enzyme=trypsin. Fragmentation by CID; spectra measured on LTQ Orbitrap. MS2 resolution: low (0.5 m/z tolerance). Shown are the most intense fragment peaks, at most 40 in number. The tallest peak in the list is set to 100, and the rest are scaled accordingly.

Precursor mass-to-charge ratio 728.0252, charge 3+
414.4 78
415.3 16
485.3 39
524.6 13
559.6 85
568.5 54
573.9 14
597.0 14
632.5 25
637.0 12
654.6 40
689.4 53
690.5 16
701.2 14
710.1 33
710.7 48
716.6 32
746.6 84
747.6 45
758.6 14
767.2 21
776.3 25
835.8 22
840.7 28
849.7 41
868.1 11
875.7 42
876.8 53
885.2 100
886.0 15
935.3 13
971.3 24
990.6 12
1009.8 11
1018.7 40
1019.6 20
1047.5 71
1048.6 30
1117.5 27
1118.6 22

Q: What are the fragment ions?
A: 414.4 -> y4, 485.3 -> y5 +A, 632.5 -> y6 +F, 689.4 -> y7 +G, 746.6 -> y8 +G, 875.7 -> y9 +E, 990.6 -> y10 +D, 1047.5 -> y11 +G, 524.6 -> y11(2+), 573.9 -> y12(2+) +V, 835.8 -> y17(2+), 935.3 -> y19(2+) +AQ, 568.5 -> b11(2+), 597.0 -> b12(2+) +G, 654.6 -> b13(2+) +D, 776.3 -> b16(2+) +EGG, 849.7 -> b17(2+) +F, 885.2 -> b18(2+) +A, 1018.7 -> b21(2+) +PGL, 1117.5 -> b11-H2O, 710.1 -> b14-H2O(2+), 840.7 -> b17-H2O(2+), 1009.8 -> b21-H2O(2+), 415.3 -> y4+i, 690.5 -> y7+i, 1048.6 -> y11+i, 1118.6 -> b11-H2O+i

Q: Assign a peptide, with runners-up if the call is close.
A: ELAAQGHNTNVGDEGGFAPGLK 0.99

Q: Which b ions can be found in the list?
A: b11, b12, b13, b16, b17, b18 and b21.